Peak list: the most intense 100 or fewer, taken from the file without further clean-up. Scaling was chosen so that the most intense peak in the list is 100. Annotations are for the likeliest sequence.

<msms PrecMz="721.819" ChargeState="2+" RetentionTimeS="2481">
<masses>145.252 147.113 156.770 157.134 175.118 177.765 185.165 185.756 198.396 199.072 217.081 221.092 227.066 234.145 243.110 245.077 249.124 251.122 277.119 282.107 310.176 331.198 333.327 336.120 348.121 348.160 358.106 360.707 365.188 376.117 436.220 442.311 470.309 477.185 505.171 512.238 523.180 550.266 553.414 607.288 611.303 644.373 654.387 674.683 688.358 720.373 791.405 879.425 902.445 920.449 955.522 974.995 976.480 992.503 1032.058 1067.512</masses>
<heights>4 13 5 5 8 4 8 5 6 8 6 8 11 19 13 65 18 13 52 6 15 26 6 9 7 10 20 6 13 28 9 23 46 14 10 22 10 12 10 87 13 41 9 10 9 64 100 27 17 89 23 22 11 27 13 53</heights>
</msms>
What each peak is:
y1 +K 147.11
y2 +S 234.15
y3 +M 365.19
y4 +A 436.22
y5 +N 550.27
y6 +G 607.29
y8 +AI 791.41
y9 +E 920.45
y10 +F 1067.51
b2 +ED 245.08
b3 +M 376.12
b4 +F 523.18
y3-NH3 348.16
y9-H2O 902.45
b2-H2O 227.07
b3-H2O 358.11
b4-H2O 505.17
a2 217.08
a3 348.12
int(GNA) 243.11
int(FE-CO) 249.12
int(FE) 277.12
Suggested sequence: EDMFEAIGNAMSK, 0.99
Modified residues: none
Calculated mass: 1441.6218 Da
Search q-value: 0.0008
Protein's organism: Arabidopsis thaliana
Neutral mass: 1441.623 Da

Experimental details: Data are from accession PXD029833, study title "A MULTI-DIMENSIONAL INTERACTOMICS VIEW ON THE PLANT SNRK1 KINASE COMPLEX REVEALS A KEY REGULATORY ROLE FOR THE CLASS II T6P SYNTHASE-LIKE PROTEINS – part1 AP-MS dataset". Sampled organism(s): Arabidopsis thaliana. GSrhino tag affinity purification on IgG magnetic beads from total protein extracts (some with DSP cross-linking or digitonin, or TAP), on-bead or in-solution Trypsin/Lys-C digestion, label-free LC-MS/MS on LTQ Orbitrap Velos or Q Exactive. The digesting enzyme was trypsin.